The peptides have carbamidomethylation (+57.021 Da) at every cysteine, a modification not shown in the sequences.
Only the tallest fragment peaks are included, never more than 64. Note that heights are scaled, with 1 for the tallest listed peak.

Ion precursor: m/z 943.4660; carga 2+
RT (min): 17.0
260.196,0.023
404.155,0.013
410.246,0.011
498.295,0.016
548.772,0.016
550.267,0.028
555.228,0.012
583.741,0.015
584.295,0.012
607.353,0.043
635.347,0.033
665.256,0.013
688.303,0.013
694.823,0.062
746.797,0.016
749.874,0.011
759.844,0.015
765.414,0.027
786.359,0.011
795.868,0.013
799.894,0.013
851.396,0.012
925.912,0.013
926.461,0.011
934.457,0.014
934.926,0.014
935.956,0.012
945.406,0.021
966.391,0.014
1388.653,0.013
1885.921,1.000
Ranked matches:
1) ALLAEHQYTSAYDYLK	90%
Formula: C87H128N20O27; Mass error: -4.4 ppm; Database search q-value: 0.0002; Protein match: Tetratricopeptide TPR_2 repeat protein (Amuc_1716, B2UMH8); Position in protein: 149-164; Species: Akkermansia muciniphila; Neutral mass: 1884.917 Da; Residues the ladder does not order: A1-L2, L3-E5, Q7-Y8, T9-Y14, L15-K16
Peak identities:
m/z 1885.921: precursor
m/z 694.823: y_11(2+)
m/z 607.353: a_6
m/z 635.347: b_6
m/z 260.196: y_2
m/z 548.772: b_10-H2O(2+)
m/z 498.295: b_5
m/z 934.457: precursor-H2O(2+)
m/z 1388.653: y_11
m/z 851.396: y_14(2+)
m/z 584.295: b_11-H2O(2+)
m/z 786.359: y_13-NH3(2+)
m/z 926.461: b_8

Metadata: The sample comes from Akkermansia muciniphila ATCC BAA-835. Recorded for this sample: strain: ATCC BAA-835; treatment: monoculture; medium: BHI base medium; material: cell pellet; time: 24 h. Enzyme used for proteolysis: trypsin. MS used: timsTOF Pro.